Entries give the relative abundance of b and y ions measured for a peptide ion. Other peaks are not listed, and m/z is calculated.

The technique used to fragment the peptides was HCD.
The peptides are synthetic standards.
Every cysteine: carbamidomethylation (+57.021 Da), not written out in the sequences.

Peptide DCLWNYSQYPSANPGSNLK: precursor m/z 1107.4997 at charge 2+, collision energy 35
147.113	3	y1+
260.197	3	y2+
276.065	53	b2+
374.240	6	y3+
389.149	38	b3+
461.272	7	y4+
518.293	5	y5+
575.228	15	b4+
615.346	100	y6+
689.271	7	b5+
729.389	20	y7+
800.426	6	y8+
852.334	13	b6+
887.458	5	y9+
939.367	2	b7+
984.511	62	y10+
1067.425	1	b8+
1147.574	17	y11+
1230.488	2	b9+
1275.633	2	y12+
1362.665	8	y13+

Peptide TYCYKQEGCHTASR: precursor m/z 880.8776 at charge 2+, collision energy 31
175.119	9	y1+
262.151	9	y2+
265.118	19	b2+
333.188	16	y3+
425.149	41	b3+
434.236	19	y4+
571.295	16	y5+
587.275	22	y10++
588.212	6	b4+
668.807	28	y11++
716.307	3	b5+
731.325	12	y6+
748.822	100	y12++
788.347	62	y7+
830.354	19	y13++
844.366	16	b6+
917.389	56	y8+
973.408	12	b7+
1045.448	100	y9+
1173.543	47	y10+
1327.519	6	b10+
1336.606	34	y11+
1428.567	3	b11+
1496.637	19	y12+
1586.636	3	b13+

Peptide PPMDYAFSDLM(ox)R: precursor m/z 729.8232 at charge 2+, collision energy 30
175.119	35	y1+
195.113	19	b2+
326.153	16	b3+
435.238	52	y3+
441.180	100	b4+
604.244	19	b5+
637.297	30	y5+
675.281	22	b6+
681.297	93	y11++
784.366	51	y6+
822.349	10	b7+
855.403	48	y7+
909.381	3	b8+
1018.466	57	y8+
1024.408	68	b9+
1133.493	59	y9+
1137.492	9	b10+
1264.534	39	y10+
1361.586	32	y11+